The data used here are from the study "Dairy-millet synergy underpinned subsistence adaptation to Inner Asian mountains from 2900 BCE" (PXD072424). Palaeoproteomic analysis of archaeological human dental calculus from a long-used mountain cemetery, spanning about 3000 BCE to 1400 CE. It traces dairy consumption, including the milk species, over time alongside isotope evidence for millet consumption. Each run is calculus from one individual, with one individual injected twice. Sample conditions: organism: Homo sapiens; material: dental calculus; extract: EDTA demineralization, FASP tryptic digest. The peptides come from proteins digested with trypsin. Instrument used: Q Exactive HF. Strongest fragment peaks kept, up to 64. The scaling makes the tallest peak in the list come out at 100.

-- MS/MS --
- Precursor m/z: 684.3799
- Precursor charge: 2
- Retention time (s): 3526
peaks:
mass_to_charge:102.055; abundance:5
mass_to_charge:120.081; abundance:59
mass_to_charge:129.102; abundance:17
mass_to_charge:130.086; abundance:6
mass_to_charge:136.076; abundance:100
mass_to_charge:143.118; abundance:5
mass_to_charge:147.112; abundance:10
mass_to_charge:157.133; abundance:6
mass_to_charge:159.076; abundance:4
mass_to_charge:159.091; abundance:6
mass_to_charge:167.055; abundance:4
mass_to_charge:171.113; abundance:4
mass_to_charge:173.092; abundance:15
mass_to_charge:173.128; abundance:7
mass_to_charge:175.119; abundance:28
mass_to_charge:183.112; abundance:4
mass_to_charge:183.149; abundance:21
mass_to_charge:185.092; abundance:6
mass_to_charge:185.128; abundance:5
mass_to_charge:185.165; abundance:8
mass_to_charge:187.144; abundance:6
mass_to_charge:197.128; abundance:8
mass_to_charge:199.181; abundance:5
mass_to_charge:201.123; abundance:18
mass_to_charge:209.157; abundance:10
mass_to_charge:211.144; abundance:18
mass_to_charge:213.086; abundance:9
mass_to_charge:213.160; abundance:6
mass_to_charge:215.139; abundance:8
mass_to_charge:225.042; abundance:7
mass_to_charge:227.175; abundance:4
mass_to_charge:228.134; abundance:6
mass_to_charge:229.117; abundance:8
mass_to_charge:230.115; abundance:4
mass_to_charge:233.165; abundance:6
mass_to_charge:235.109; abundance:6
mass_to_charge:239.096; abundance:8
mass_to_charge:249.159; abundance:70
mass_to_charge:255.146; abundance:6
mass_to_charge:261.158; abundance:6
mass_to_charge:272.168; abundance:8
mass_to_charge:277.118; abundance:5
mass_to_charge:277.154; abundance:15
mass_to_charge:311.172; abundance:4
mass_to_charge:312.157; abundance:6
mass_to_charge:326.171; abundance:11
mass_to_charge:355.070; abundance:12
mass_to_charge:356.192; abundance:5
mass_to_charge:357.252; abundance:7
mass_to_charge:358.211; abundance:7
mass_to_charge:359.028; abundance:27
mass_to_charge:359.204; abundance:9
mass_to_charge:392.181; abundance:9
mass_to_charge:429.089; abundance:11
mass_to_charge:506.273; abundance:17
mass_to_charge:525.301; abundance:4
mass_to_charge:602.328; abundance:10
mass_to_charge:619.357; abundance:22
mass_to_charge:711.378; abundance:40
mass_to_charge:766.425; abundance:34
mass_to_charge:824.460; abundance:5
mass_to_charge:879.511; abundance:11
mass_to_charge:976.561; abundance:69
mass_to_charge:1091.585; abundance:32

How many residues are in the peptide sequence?
Length: 11 residues.

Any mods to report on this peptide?
None to report.

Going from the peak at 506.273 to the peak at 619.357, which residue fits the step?
A residue mass of 113.084, that of leucine or isoleucine (L/I), matches the observed gap of 113.084.

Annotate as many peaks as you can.
175.12 is y1; 272.17 is y2; 359.20 is y3; 506.27 is y4; 619.36 is y5; 766.43 is y6; 879.51 is y7; 976.56 is y8; 1091.59 is y9; 277.15 is b2; 392.18 is b3; 255.15 is y2-17; 249.16 is a2; 183.15 is int PL-28; 185.09 is int SP; 201.12 is int ID-28; 211.14 is int PL; 213.09 is int DP; 229.12 is int ID; 233.17 is int LF-28; 235.11 is int FS; 261.16 is int LF; 326.17 is int IDP; 358.21 is int PLF; 120.08 is imm(F); 136.08 is imm(Y)

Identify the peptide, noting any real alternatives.
  YIDPLFIFSPR [fairly confident]